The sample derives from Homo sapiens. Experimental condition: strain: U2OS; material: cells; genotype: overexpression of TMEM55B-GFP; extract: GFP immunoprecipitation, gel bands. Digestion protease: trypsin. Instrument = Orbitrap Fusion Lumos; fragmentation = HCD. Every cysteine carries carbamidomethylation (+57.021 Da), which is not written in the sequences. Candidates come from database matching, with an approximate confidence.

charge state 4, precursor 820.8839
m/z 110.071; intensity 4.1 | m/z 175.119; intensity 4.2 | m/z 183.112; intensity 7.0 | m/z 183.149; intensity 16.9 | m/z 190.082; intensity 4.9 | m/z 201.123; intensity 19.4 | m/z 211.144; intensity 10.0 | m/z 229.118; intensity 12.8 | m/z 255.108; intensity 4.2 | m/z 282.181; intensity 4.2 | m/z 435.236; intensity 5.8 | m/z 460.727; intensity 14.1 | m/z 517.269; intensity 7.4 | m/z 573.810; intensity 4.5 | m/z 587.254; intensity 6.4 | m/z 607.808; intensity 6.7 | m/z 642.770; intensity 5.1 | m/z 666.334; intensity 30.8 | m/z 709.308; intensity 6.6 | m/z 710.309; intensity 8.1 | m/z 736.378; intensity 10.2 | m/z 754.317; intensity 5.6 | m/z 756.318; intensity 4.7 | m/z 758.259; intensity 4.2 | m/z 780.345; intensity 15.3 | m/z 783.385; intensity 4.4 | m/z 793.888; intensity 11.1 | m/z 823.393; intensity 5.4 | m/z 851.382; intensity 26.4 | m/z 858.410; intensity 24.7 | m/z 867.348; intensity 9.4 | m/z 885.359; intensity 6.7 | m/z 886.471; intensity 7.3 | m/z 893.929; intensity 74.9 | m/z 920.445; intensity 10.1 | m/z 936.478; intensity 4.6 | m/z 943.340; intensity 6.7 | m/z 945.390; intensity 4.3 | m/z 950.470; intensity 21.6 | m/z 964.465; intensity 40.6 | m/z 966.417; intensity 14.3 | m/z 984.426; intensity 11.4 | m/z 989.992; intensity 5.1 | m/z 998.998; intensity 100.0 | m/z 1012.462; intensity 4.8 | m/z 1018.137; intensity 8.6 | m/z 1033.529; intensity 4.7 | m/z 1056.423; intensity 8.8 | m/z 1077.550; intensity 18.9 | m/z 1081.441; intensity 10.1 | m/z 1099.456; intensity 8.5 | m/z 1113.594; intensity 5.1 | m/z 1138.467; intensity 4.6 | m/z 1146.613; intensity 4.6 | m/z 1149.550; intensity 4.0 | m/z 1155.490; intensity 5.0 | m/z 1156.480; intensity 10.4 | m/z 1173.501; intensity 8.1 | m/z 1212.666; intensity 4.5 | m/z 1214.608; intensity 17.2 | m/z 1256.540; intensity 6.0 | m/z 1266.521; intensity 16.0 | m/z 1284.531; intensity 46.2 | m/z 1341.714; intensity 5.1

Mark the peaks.
y1 175.119
y3 435.236
y5 709.308
y6 780.345
y7 851.382
y8 964.465
y9 1077.550
y10 1214.608
y10++ 607.808
y13++ 736.378
y14++ 793.888
y15++ 858.410
y16++ 893.929
y17++ 950.470
y18++ 998.998
y18+++ 666.334
y27+++ 1018.137
b2 229.118
b6 754.317
b7 885.359
b8 984.426
b9 1099.456
b10 1156.480
b11 1284.531
b11++ 642.770
y18-H2O++ 989.992
b7-H2O 867.348
b8-H2O 966.417
b9-H2O 1081.441
b10-H2O 1138.467
b11-H2O 1266.521
a2 201.123
a11 1256.540
internal-PL-CO 183.149
internal-PL 211.144
internal-PLA 282.181
imm H 110.071

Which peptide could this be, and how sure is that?
  EVLCDHMVDGQPLAEDSGLHIIAACNPYR (prob. 99%)

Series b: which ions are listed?
b2, b6, b7, b8, b9, b10 and b11.

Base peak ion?
The peak at m/z 998.998 belongs to y18++, i.e. the last 18 residues (PLAEDSGLHIIAACNPYR), charge 2+.

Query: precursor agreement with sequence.
The expected m/z is 820.8851, making the error -1.4 ppm.